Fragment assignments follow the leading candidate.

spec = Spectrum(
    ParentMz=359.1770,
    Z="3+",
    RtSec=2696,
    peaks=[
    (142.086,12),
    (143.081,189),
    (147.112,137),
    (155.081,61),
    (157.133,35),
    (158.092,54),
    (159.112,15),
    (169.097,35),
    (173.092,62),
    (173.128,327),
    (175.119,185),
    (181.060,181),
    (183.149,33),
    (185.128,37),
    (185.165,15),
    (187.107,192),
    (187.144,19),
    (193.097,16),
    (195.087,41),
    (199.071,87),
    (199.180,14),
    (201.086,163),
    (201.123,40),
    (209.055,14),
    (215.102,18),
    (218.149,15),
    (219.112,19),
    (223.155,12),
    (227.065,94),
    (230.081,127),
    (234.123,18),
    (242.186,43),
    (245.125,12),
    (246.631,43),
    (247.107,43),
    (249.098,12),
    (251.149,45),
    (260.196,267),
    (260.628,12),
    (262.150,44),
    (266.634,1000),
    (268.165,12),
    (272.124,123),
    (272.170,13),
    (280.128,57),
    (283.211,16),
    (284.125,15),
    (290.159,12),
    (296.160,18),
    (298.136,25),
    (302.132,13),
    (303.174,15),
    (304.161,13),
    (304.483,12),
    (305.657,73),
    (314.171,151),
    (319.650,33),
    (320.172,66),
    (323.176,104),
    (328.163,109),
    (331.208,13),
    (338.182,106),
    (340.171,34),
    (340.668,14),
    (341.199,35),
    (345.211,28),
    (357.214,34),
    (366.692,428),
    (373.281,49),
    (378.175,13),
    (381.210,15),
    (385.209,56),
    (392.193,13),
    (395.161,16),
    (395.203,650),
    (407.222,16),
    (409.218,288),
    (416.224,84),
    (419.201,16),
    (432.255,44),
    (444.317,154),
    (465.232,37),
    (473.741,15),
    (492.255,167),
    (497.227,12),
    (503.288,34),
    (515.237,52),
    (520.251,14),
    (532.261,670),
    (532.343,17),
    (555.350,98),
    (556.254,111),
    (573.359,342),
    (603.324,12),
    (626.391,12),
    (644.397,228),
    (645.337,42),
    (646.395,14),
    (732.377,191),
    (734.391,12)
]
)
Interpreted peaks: y1 (175.119), y2 (338.182), y3 (395.203), y4 (532.261), y4^2 (266.634), y5^2 (323.176), y6 (732.377), y6^2 (366.692), y7^2 (416.224), y8^2 (473.741), y1-17 (158.092), y2-18 (320.172), y3-17 (378.175), y4-17 (515.237), y7-18^2 (407.222), b2-18 (227.065), VS-28 internal (159.112), VS-18 internal (169.097), SL-28 internal (173.128), VS internal (187.107), HG internal (195.087), SL internal (201.123), DV internal (215.102), LH-28 internal (223.155), LH internal (251.149), DVS-18 internal (284.125), DVS internal (302.132)
Likeliest peptide: EDVSLHGYR
Match probability: 99%
Mods: none | Molecular formula: C46H70N14O16 | Calculated monoisotopic mass: 1074.5094 Da | Precursor error: -0.2 ppm | Matched intensity: 51% | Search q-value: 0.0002 | Protein match: Twinfilin-1 (Twf1, Q5RJR2) | Location: 127-135 | Species: Rattus norvegicus | Observed mass: 1074.509 Da | Order taken from the database: none

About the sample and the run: In terms of species, the sample is from Rattus norvegicus. Conditions of this sample: material: beta cell line (insulinoma cells); extract: anti-FLAG co-immunoprecipitate, on-bead tryptic digest. Protein cleavage by trypsin. Spectra were recorded on Q Exactive using HCD fragmentation.